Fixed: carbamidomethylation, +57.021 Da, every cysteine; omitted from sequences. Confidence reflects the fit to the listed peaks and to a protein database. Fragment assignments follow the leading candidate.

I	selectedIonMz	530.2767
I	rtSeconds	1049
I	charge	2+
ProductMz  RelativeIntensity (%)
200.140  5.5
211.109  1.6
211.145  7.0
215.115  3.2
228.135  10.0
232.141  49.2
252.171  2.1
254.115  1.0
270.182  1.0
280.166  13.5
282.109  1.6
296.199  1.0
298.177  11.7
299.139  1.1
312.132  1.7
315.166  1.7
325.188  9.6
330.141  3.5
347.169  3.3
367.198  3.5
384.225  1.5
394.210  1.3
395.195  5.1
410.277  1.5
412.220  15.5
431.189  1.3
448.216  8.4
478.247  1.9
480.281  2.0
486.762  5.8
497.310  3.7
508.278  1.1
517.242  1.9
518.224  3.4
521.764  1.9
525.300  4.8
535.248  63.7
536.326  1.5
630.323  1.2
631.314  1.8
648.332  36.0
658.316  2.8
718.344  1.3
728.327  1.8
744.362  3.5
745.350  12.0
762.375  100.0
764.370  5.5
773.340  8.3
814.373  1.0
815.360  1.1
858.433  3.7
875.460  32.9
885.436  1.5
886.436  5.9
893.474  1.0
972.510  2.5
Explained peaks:
y2	232.141
y3	347.169
y4	448.216
y5	535.248
y6	648.332
y7	762.375
y8	875.460
y9	972.510
y9 2+	486.762
b3	298.177
b4	412.220
b5	525.300
b9	885.436
y2-NH3	215.115
y3-NH3	330.141
y4-NH3	431.189
y5-H2O	517.242
y5-NH3	518.224
y6-H2O	630.323
y7-H2O	744.362
y7-NH3	745.350
y8-NH3	858.433
y9-NH3 2+	478.247
b3-H2O	280.166
b4-H2O	394.210
b4-NH3	395.195
b5-NH3	508.278
a3	270.182
a4	384.225
a5	497.310
p-NH3 2+	521.764
internal IN-CO	200.140
internal PI	211.145
internal IN	228.135
internal NIS	315.166
internal PIN	325.188
Candidates, best first: {"SPINISTDGR": 0.99}
Modifications: none | Elemental formula: C43H74N14O17 | Matched intensity: 90% | Bonds covered: 9 of 9 | Observed mass: 1058.539 Da

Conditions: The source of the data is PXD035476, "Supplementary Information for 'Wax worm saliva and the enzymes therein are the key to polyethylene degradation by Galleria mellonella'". Taxonomy: Galleria mellonella. The sample: material: saliva; time: larva; medium: beeswax. The proteins had been digested by trypsin. Spectra were acquired on Q Exactive HF.